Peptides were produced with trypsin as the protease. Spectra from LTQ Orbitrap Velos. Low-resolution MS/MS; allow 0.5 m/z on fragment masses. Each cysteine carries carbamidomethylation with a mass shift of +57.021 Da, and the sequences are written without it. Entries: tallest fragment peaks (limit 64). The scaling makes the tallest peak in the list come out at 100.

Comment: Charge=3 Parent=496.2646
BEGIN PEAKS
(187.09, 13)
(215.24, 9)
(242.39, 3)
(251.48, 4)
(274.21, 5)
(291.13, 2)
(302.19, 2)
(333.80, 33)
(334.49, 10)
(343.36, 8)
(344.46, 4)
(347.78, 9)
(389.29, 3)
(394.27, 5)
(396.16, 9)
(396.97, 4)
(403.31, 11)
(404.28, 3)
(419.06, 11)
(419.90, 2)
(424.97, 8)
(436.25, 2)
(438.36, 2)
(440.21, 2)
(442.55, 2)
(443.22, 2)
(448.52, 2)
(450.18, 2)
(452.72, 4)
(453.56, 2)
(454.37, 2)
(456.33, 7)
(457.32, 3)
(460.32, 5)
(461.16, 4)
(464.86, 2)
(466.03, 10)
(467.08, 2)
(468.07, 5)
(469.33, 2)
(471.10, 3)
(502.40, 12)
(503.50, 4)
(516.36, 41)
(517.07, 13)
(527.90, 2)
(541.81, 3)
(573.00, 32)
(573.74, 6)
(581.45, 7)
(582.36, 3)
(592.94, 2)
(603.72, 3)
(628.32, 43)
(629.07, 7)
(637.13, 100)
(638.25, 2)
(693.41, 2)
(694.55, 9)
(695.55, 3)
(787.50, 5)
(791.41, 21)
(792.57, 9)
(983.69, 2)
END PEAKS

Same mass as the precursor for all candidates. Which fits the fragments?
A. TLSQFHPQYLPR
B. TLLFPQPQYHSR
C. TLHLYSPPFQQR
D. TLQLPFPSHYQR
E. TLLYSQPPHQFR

The answer is D. Tally of matched b and y ions: 6 for A, 5 for B, 6 for C, 14 for D and 4 for E.

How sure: 99%
Explained peaks: {"637.13": "y10(2+)", "516.36": "y8(2+)", "573.00": "y9(2+)", "502.40": "b9-18(2+)", "215.24": "b2", "424.97": "y10(3+)", "343.36": "b3", "456.33": "b4", "787.50": "y6", "394.27": "y6(2+)", "457.32": "b4 isotope", "438.36": "b4-18", "693.41": "y11(2+)"}